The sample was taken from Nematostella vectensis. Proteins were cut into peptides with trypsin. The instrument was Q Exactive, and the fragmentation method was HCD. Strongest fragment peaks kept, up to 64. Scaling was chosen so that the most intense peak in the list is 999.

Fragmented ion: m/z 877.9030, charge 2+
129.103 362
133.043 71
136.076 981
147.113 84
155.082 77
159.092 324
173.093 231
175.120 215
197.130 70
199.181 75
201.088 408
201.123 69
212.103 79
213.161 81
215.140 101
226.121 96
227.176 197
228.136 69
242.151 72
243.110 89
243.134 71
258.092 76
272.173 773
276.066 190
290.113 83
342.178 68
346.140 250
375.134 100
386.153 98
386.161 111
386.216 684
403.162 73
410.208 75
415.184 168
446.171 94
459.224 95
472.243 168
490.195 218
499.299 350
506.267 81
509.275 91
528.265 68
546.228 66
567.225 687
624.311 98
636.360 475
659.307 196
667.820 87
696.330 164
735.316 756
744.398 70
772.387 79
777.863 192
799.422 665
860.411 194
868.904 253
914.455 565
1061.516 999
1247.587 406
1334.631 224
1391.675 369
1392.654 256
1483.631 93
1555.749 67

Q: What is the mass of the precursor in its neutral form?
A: A neutral mass of 1753.791 Da follows from (m/z − 1.00728) × 2.

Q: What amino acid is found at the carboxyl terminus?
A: R, arginine.

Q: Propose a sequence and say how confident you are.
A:
1) EAYGSWFDYHLNPR, probability 99%

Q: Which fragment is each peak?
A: 136.076 is immonium Y; 159.092 is immonium W; 173.093 is a2+; 175.120 is y1+; 201.088 is b2+; 212.103 is NP internal; 228.136 is LN internal; 272.173 is y2+; 346.140 is b3-H2O+; 386.216 is y3+; 403.162 is b4-H2O+; 490.195 is b5-H2O+; 499.299 is y4+; 636.360 is y5+; 659.307 is y10-NH3++; 667.820 is y10++; 696.330 is y11++; 777.863 is y12++; 799.422 is y6+; 868.904 is prec-H2O++; 914.455 is y7+; 1061.516 is y8+; 1334.631 is y10+; 1483.631 is b12+

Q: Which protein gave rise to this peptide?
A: Phospholipase B-like (NEMVEDRAFT_v1g167825, A7S8R6), residues 373 to 386.

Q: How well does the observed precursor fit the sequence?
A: The calculated m/z equals 877.8997; accordingly, the error equals +3.7 ppm.